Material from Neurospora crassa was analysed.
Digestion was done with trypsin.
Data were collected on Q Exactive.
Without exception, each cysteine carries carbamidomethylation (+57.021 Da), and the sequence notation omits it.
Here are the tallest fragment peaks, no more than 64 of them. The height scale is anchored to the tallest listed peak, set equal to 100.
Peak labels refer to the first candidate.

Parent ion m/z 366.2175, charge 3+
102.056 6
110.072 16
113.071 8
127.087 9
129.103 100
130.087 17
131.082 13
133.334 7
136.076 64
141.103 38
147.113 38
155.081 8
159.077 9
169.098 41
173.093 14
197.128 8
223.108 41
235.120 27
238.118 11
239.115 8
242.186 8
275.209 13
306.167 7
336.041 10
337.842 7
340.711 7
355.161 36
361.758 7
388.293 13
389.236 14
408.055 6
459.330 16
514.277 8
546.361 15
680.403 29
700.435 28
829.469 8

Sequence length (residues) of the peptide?
Length: 11 residues.

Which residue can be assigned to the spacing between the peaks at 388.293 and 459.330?
A gap of 71.037 fits alanine (A), residue mass 71.037.

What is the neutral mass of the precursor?
From (m/z − 1.00728) × 3 we get 1095.631 Da.

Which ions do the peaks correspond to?
y1 = 147.113; y2 = 275.209; y3 = 388.293; y4 = 459.330; y5 = 546.361; y7 = 700.435; y8 = 829.469; b2 = 197.128; y1-H2O = 129.103; y1-NH3 = 130.087; internal-PAEG = 355.161; E immonium = 102.056

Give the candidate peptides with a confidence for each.
1. VPAEGPSALKK - 99%

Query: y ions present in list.
y1, y2, y3, y4, y5, y7 and y8.

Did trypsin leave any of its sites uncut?
Cleavage did not occur after K10; the total is 1.

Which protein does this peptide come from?
Phospho-2-dehydro-3-deoxyheptonate aldolase (aro-6, Q7S715), residues 319 to 329.